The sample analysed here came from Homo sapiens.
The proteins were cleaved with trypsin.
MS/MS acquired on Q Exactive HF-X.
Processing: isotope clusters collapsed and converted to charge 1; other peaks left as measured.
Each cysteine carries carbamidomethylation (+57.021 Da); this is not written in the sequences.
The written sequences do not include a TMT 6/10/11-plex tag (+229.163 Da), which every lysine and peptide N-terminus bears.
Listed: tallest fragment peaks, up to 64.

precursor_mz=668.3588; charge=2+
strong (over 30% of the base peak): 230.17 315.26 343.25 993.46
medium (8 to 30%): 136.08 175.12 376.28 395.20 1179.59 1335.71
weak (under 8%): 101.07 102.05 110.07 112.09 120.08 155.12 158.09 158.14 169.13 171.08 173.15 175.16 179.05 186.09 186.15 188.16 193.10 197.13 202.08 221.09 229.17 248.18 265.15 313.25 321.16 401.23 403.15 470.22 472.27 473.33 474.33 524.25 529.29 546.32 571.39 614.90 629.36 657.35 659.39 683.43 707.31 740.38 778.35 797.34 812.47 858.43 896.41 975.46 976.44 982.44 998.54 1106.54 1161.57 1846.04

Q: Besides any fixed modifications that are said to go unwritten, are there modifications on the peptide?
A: No modification to report.

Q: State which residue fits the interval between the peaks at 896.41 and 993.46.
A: The distance between the peaks is 97.05, which fits the residue mass of proline (P), 97.05.

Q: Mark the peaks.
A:
175.12 y(1)
395.20 y(3)
524.25 y(4)
797.34 y(7)
896.41 y(8)
993.46 y(9)
343.25 b(1)
683.43 b(5)
812.47 b(6)
998.54 b(8)
158.09 y(1)-NH3
321.16 y(2)-NH3
975.46 y(9)-H2O
976.44 y(9)-NH3
315.26 a(1)
1335.71 prec
169.13 int. PV-CO
193.10 int. GY-CO
197.13 int. PV
221.09 int. GY
403.15 int. GSEE
470.22 int. PVGSE
102.05 E immonium
112.09 R-NH3 immonium
136.08 Y immonium
230.17 cleaved tag

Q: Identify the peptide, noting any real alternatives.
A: IPVGSEEGYR 0.99

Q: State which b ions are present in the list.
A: b1, b5, b6 and b8.